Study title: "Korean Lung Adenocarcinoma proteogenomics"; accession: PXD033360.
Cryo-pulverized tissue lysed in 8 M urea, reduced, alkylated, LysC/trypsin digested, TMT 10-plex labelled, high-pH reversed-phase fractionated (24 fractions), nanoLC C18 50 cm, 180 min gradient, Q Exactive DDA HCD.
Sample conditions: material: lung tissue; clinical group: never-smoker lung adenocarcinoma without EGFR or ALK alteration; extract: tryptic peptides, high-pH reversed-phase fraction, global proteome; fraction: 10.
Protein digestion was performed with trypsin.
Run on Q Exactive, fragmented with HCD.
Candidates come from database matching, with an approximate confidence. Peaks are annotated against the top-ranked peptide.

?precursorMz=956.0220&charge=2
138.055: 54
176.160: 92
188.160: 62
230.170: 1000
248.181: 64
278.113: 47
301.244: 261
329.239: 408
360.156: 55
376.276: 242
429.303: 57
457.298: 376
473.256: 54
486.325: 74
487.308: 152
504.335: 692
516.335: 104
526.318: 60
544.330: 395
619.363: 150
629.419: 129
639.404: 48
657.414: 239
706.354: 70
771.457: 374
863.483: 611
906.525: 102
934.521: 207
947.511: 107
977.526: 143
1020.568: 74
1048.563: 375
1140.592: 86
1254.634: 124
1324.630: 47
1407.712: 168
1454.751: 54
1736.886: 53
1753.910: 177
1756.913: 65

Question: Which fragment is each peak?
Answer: whole tag (230.170), int. NY (278.113), a1 (301.244), b1 (329.239), int. PFD (360.156), y1 (376.276), a2 (429.303), b2 (457.298), y2-H2O (486.325), y2-NH3 (487.308), y2 (504.335), a3 (516.335), b3-H2O (526.318), b3 (544.330), y3 (619.363), a4 (629.419), b4-H2O (639.404), b4 (657.414), b5 (771.457), y5 (863.483), a6 (906.525), b6 (934.521), parent-NH3++ (947.511), y6 (977.526), a7 (1020.568), b7 (1048.563), y7 (1140.592), y8 (1254.634), b10 (1407.712), y10 (1454.751)

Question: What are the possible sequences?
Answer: [TMT6plex]-VQSINYNPFDQK[TMT6plex], probability 99%

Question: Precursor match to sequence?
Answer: With a calculated m/z of 956.0225, the error comes to -0.5 ppm.